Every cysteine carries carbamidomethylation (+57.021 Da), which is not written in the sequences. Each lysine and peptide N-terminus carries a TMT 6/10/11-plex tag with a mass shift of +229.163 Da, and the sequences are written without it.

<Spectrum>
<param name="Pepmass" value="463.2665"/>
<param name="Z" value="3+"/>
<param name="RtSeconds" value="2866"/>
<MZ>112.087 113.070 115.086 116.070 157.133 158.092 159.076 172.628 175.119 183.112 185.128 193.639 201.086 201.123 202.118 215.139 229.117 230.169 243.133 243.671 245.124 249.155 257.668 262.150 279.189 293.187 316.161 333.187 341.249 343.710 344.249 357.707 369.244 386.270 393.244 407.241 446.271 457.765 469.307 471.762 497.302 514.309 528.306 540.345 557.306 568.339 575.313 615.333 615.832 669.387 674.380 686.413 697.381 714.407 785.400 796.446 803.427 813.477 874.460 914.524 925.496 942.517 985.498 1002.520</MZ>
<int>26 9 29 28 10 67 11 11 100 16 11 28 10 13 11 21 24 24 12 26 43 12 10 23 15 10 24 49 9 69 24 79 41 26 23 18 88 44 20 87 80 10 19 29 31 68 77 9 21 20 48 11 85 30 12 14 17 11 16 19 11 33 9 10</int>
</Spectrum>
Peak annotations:
y1 +R 175.119
y2 +S 262.150
y3 +A 333.187
y4 +L 446.271
y5 +E 575.313
y6 +V 674.380
y7 +E 803.427
y8 +A 874.460
y9 +Q 1002.520
b1 +R 386.270
b1++ 193.639
b2++ +Q 257.668
b3++ +A 293.187
b4 +E 714.407
b4++ 357.707
b5 +V 813.477
b5++ 407.241
b6 +E 942.517
b6++ 471.762
b7++ +L 528.306
y1-NH3 158.092
y2-NH3 245.124
y3-NH3 316.161
y5-H2O 557.306
y9-NH3 985.498
b2-NH3 497.302
b2-NH3++ 249.155
b3-NH3 568.339
b4-NH3 697.381
b5-NH3 796.446
b6-NH3 925.496
a4 686.413
a6 914.524
LA-CO internal 157.133
AS internal 159.076
LA internal 185.128
AE internal 201.086
EV-CO internal 201.123
EL-CO internal 215.139
EV internal 229.117
EL internal 243.133
imm R-NH3 112.087
intact tag 230.169
Best candidate: RQAEVELASR
Chance of being right: 99%
Mass error: -0.4 ppm
Share of listed intensity explained: 75%
Cleavages seen: 9 of 9
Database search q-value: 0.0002
From protein: Plectin (PLEC, Q15149)
Protein's organism: Homo sapiens
Precursor neutral mass: 1386.778 Da

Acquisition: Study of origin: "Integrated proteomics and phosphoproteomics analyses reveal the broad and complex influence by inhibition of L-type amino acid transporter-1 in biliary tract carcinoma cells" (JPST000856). Biological source: Homo sapiens. Sample details: strain: KKU-100; material: biliary tract cancer cells; extract: whole proteome. Enzyme used for proteolysis: trypsin. Spectra were acquired on Q Exactive.